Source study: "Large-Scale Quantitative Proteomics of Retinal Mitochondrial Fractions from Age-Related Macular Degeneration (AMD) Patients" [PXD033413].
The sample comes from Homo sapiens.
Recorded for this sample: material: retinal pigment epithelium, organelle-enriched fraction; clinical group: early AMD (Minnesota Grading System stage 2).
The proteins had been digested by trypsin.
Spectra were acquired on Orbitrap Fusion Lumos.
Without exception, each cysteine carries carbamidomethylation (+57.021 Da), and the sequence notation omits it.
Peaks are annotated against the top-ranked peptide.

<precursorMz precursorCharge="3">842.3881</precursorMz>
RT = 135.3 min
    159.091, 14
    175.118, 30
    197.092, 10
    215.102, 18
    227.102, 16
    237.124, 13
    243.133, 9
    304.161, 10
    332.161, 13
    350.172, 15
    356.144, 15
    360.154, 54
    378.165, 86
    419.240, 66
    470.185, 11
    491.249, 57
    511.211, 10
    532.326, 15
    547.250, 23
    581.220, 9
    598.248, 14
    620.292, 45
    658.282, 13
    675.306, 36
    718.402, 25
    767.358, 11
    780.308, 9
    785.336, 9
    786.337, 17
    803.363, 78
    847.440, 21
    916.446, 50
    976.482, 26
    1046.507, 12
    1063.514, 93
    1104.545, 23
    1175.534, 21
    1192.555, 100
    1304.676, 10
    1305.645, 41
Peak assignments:
- 175.118: y1
- 419.240: y3
- 532.326: y4
- 718.402: y5
- 847.440: y6
- 976.482: y7
- 1104.545: y8
- 1304.676: y10
- 780.308: b7
- 356.144: internal PEE
- 470.185: internal PEEN
- 598.248: internal PEENQ
- 159.091: W immonium
Call: [Gln->pyro-Glu]-QAPEENQPTNESLQEEWIPFR - fairly confident
Modifications: cyclisation to pyroglutamate on the N-terminus; Chemical formula: C111H161N29O39; Precursor error: -3.2 ppm; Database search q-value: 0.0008; Protein: Platelet-activating factor acetylhydrolase 2, cytoplasmic (PAFAH2, Q99487); Residues: 149-169; Species: Homo sapiens; Stretches of unproven order: Q1-Q7, P8-E11, S12-L13, P19-F20